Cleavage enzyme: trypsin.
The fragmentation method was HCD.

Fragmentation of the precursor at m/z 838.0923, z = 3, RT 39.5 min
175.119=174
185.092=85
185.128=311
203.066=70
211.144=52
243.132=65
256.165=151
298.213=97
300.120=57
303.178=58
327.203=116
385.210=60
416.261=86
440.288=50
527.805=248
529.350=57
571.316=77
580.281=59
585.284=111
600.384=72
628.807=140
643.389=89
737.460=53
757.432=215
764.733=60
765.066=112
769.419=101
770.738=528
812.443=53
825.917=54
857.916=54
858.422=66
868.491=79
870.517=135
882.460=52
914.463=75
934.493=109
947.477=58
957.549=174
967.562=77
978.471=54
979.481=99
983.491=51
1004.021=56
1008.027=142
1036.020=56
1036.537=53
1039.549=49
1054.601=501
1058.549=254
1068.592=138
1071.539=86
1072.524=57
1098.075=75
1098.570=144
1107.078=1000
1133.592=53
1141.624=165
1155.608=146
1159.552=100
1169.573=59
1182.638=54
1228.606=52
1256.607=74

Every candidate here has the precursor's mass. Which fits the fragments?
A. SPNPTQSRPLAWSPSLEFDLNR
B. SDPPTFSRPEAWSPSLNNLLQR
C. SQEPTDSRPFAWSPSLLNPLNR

SDPPTFSRPEAWSPSLNNLLQR, choice B.

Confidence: 0.99
Explained peaks: 175.119 y1, 185.092 internal-SP, 203.066 b2, 300.120 b3, 303.178 y2, 385.210 internal-SPSL, 416.261 y3, 527.805 y9^2, 529.350 y4, 571.316 y10^2, 643.389 y5, 757.432 y6, 770.738 y20^3, 870.517 y7, 882.460 y15-NH3^2, 934.493 y16^2, 957.549 y8, 1008.027 y17^2, 1054.601 y9, 1058.549 y18^2, 1098.075 y19-H2O^2, 1098.570 y19-NH3^2, 1107.078 y19^2, 1141.624 y10, 1155.608 y20^2, 1169.573 b21^2